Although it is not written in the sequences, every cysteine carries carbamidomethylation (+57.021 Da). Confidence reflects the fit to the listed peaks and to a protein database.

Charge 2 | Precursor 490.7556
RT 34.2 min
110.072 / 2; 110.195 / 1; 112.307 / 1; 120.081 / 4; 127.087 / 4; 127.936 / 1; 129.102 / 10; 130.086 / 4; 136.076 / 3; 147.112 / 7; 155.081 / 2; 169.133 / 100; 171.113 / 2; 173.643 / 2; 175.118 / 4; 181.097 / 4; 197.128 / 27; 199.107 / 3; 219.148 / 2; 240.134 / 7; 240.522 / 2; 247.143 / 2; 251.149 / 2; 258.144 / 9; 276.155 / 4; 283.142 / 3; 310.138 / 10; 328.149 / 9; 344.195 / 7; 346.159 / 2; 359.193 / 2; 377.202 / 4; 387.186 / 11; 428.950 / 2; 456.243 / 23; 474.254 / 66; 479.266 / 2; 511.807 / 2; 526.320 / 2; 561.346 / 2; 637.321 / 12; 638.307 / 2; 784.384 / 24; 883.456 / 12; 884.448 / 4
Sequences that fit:
1. PVFYPTEK, probability 99%
Chemical formula: C48H69N9O13
Explained intensity: 86%
Source protein: Cell surface glycoprotein MUC18 (MCAM, P43121)
Protein positions: 244-251
Organism: Homo sapiens
Order not fixed by the main ion series: none
Assigned peaks:
110.072 / 2 "unknown"; 110.195 / 1 "unknown"; 112.307 / 1 "unknown"; 120.081 / 4 "imm F"; 127.087 / 4 "unknown"; 127.936 / 1 "unknown"; 129.102 / 10 "y(1)-18"; 130.086 / 4 "y(1)-17"; 136.076 / 3 "imm Y"; 147.112 / 7 "y(1)"; 155.081 / 2 "unknown"; 169.133 / 100 "a(2)"; 171.113 / 2 "internal PT-28"; 173.643 / 2 "unknown"; 175.118 / 4 "unknown"; 181.097 / 4 "internal PT-18"; 197.128 / 27 "b(2)"; 199.107 / 3 "internal PT"; 219.148 / 2 "internal VF-28"; 240.134 / 7 "unknown"; 240.522 / 2 "unknown"; 247.143 / 2 "internal VF"; 251.149 / 2 "unknown"; 258.144 / 9 "y(2)-18"; 276.155 / 4 "y(2)"; 283.142 / 3 "unknown"; 310.138 / 10 "internal PTE-18"; 328.149 / 9 "internal PTE"; 344.195 / 7 "b(3)"; 346.159 / 2 "unknown"; 359.193 / 2 "y(3)-18"; 377.202 / 4 "y(3)"; 387.186 / 11 "unknown"; 428.950 / 2 "unknown"; 456.243 / 23 "y(4)-18"; 474.254 / 66 "y(4)"; 479.266 / 2 "unknown"; 511.807 / 2 "unknown"; 526.320 / 2 "unknown"; 561.346 / 2 "unknown"; 637.321 / 12 "y(5)"; 638.307 / 2 "unknown"; 784.384 / 24 "y(6)"; 883.456 / 12 "y(7)"; 884.448 / 4 "unknown"

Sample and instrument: Species sampled: Homo sapiens. Fragmentation was carried out by HCD.